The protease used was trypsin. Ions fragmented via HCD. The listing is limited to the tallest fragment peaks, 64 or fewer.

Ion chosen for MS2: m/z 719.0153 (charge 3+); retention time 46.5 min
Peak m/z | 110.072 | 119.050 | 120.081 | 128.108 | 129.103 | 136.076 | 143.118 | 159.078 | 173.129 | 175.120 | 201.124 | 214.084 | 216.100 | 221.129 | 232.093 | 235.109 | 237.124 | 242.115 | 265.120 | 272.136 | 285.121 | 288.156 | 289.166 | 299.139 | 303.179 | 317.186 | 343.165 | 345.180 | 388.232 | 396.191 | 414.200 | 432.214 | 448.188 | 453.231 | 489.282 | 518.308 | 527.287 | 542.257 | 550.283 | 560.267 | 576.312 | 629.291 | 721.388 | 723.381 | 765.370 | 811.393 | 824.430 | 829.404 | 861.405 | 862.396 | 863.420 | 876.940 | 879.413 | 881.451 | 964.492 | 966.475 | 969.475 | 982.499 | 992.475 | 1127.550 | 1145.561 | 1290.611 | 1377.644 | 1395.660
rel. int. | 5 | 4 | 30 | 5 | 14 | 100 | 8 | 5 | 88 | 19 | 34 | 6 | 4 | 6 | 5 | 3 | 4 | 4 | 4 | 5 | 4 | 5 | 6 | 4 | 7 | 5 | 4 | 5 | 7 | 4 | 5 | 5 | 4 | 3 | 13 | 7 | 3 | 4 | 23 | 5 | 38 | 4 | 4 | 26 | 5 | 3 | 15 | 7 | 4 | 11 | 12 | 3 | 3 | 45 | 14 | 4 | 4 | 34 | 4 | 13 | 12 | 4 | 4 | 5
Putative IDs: {"TVSSGISGASYYTGTFSTVNR": "secure, 99%"}
PTMs: none
Molecular formula: C93H143N25O34
Theoretical neutral mass: 2154.0229 Da
Error: +0.5 ppm
Precursor neutral mass: 2154.024 Da
Residues the ladder does not order: T1-V2, S4-G5, I6-A9, S10-Y11
Assigned peaks: 120.08 is imm(F), 136.08 is imm(Y), 159.08 is AS internal, 173.13 is a2, 175.12 is y1, 201.12 is b2, 214.08 is SSG-18 internal, 216.10 is SGA internal, 232.09 is SSG internal, 235.11 is FS internal, 237.12 is YT-28 internal, 265.12 is YT internal, 272.14 is y2-17, 288.16 is b3, 289.17 is y2, 345.18 is SSGI internal, 388.23 is y3, 414.20 is b5-18, 432.21 is b5, 489.28 is y4, 527.29 is b6-18, 576.31 is y5, 723.38 is y6, 824.43 is y7, 829.40 is b10-18, 881.45 is y8, 964.49 is y9-18, 982.50 is y9, 992.48 is b11-18, 1127.55 is y10-18, 1145.56 is y10, 1290.61 is y11-18, 1377.64 is y12-18, 1395.66 is y12